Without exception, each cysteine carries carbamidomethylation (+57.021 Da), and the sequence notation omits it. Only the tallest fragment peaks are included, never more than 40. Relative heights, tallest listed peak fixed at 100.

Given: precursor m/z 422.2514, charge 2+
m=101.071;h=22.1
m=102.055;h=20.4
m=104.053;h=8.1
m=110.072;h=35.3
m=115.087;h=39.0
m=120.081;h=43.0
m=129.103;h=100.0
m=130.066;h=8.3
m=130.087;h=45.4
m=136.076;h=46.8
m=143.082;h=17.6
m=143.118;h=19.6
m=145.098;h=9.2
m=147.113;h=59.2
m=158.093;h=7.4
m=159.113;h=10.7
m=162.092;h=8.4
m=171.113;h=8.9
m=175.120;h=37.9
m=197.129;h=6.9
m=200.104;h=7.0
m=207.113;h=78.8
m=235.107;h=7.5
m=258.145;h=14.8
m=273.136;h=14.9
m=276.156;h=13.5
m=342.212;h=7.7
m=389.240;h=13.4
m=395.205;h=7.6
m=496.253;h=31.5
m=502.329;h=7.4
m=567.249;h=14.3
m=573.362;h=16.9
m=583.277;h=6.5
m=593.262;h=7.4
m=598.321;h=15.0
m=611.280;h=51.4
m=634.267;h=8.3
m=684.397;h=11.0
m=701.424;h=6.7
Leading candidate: AAQAILEK, probability 0.99
Theoretical neutral mass: 842.4862 Da
Precursor error: +2.5 ppm
Share of listed intensity explained: 44%
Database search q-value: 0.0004
Neutral mass: 842.488 Da
Fragment assignments: imm(Q) = 101.071 | imm(E) = 102.055 | a2 = 115.087 | y1-H2O = 129.103 | y1-NH3 = 130.087 | b2 = 143.082 | y1 = 147.113 | y2-H2O = 258.145 | y2 = 276.156 | y6-H2O++ = 342.212 | y3 = 389.240 | y4 = 502.329 | y5 = 573.362 | y6-NH3 = 684.397 | y6 = 701.424

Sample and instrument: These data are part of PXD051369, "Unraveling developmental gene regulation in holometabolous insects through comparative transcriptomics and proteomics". Sample source (organism): Bombyx mori. Experimental condition: material: whole animal; time: pupa, day 3 post-pupation; stage: pupa. The proteins underwent trypsin digestion. Instrument: Orbitrap Exploris 480; fragmentation: HCD.